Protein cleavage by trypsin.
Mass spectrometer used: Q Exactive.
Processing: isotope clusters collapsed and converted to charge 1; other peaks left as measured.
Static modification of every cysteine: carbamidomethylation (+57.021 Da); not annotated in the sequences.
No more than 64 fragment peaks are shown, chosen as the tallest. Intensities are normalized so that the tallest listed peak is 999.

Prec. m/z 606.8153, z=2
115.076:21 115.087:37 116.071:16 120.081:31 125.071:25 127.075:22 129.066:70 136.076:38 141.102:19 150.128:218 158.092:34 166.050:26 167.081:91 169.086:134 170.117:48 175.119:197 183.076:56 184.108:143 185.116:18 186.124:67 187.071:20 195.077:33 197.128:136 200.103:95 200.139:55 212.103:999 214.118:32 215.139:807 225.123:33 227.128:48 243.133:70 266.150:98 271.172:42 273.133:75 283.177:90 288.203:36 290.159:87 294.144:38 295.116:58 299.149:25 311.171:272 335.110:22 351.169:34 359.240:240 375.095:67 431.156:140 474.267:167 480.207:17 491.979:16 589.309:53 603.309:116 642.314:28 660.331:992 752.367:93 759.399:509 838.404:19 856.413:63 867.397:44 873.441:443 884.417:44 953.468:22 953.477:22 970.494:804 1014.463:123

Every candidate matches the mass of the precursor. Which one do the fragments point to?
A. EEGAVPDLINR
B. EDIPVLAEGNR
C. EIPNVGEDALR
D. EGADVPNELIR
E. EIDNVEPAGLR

C, that is, EIPNVGEDALR. Per candidate, the matched b and y ions number 1 for A, 1 for B, 10 for C, 3 for D and 4 for E.

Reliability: 99%
Fragment annotation: y1 = 175.119, y2 = 288.203, y3 = 359.240, y4 = 474.267, y5 = 603.309, y6 = 660.331, y7 = 759.399, y8 = 873.441, y9 = 970.494, b2 = 243.133, y1-NH3 = 158.092, y6-H2O = 642.314, y8-NH3 = 856.413, y9-NH3 = 953.468, b2-H2O = 225.123, a2 = 215.139, internal PN-CO = 184.108, internal NV-CO = 186.124, internal GE = 187.071, internal PN = 212.103, internal NV = 214.118, internal PNV = 311.171